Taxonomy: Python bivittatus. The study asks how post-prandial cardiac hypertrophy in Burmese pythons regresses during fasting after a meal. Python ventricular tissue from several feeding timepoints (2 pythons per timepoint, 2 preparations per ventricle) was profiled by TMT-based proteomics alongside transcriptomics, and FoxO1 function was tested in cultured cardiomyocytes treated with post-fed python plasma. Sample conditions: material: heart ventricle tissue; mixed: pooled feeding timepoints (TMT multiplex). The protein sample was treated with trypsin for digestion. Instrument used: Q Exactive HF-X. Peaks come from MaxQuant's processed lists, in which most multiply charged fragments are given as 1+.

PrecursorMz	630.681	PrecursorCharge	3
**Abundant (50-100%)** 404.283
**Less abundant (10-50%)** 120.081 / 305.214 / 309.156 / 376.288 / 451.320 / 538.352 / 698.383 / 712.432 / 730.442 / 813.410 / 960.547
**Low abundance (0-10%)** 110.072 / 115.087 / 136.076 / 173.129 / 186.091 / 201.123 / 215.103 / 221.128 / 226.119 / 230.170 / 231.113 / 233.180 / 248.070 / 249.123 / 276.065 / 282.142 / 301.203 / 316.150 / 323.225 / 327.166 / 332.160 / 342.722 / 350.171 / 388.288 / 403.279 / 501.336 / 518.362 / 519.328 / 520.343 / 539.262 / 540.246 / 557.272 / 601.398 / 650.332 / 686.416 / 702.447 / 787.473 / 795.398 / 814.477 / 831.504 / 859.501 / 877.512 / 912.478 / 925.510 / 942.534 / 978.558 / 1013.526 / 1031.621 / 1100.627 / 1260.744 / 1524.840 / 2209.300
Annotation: 451.32 (y1), 538.35 (y2), 698.38 (y3), 813.41 (y4), 912.48 (y5), 1013.53 (y6), 404.28 (b1), 501.34 (b2), 730.44 (b4), 877.51 (b5), 978.56 (b6), 520.34 (y2-H2O), 795.40 (y4-H2O), 712.43 (b4-H2O), 859.50 (b5-H2O), 960.55 (b6-H2O), 376.29 (a1), 601.40 (a3), 702.45 (a4), 173.13 (int. TV-CO), 201.12 (int. TV), 215.10 (int. VD), 221.13 (int. TF-CO), 226.12 (int. PQ), 231.11 (int. TF-H2O), 248.07 (int. C[Carbamidomethyl]S), 249.12 (int. TF), 276.07 (int. DC[Carbamidomethyl]), 309.16 (int. PQT-H2O), 316.15 (int. TVD), 327.17 (int. PQT), 332.16 (int. TFT-H2O), 350.17 (int. TFT), 120.08 (imm. F), 305.21 (tag ion)
Likeliest peptide: [TMTpro]-VPQTFTVDC[Carbamidomethyl]SK[TMTpro]
Confidence: 99%
Chemical formula: C71[13C]14H138N16[15N]4O25S | Theoretical neutral mass: 1889.0214 Da | Share of listed intensity explained: 86% | Bonds covered: 9 of 10 | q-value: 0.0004 | Protein match: Filamin-C (FLNC, A0A9F5IMK9) | Location: 1464-1474 | Species: Python bivittatus